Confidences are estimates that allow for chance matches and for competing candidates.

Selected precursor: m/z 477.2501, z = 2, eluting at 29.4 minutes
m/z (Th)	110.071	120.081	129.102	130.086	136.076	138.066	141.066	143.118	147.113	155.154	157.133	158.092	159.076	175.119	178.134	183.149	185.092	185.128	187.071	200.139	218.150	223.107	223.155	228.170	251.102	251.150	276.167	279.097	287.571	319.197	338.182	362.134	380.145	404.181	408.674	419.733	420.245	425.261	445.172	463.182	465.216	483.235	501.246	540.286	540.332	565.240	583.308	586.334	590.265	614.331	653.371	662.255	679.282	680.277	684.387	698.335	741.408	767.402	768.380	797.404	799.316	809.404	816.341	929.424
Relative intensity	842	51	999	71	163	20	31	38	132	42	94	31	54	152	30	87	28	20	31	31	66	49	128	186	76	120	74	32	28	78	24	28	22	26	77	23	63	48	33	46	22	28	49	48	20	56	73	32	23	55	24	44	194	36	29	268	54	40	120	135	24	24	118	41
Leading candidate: [Carbamidomethyl]-VVDYTTAK
Posterior probability: 0.90
Precursor error: -1.0 ppm | Backbone bonds with an ion: 7 of 7 | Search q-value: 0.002 | Neutral mass: 952.486 Da | Stretches of unproven order: none
Annotated peaks: y1 (147.11) | y2 (218.15) | y3 (319.20) | y4 (420.25) | y5 (583.31) | y6 (698.34) | y7 (797.40) | y1-NH3 (130.09) | y2-H2O (200.14) | a1 (129.10) | a2 (228.17) | internal DYT-H2O (362.13) | internal DYT (380.15) | immonium Y (136.08)

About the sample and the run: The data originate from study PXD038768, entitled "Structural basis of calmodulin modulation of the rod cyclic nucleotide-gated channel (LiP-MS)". The sample under study is from Bos taurus. Conditions of this sample: material: rod outer segment membranes. Proteins were proteolysed with trypsin. Mass spectrometer Orbitrap Exploris 480, fragmentation HCD.